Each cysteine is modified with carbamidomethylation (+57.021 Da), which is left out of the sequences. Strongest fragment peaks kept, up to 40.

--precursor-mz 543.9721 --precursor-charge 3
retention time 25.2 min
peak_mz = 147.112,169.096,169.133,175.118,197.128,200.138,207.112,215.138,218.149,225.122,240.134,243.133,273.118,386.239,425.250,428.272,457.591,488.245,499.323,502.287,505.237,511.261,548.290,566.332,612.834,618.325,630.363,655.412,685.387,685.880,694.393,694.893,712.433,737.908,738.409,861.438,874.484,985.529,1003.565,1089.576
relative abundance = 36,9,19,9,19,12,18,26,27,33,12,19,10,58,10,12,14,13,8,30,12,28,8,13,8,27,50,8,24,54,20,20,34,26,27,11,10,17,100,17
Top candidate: [Acetyl]-LSQGAKPGHGGVLPAAK
Conf.: 0.85
PTMs: acetylation on the N-terminus
Elemental formula: C72H120N22O21
Theoretical neutral mass: 1628.8998 Da
Explained intensity: 71%
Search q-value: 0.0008
Observed mass: 1628.894 Da
Order taken from the database: G4-A5, P7-G8, G11-V12, P14-A15
Fragment annotation: 1003.565: y11, 386.239: y4, 685.880: y15-NH3++, 630.363: y14++, 147.112: y1, 712.433: y8, 225.122: b2-H2O, 502.287: y11++, 738.409: y16++ M+1, 218.149: y2, 737.908: y16++, 215.138: a2, 694.893: y15++ M+1, 694.393: y15++, 243.133: b2, 566.332: y12++, 200.138: y2-H2O, 240.134: PAA internal, 425.250: y9++, 273.118: SQG internal, 169.096: PA internal, 499.323: y5, 655.412: y7

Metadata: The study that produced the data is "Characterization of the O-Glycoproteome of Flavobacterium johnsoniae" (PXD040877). The sample analysed here came from Flavobacterium johnsoniae UW101. Sample conditions: strain: UW101; extract: SDS-PAGE gel bands, trypsin digest. Proteins were subjected to digestion with trypsin. Source instrument: Orbitrap Fusion Lumos.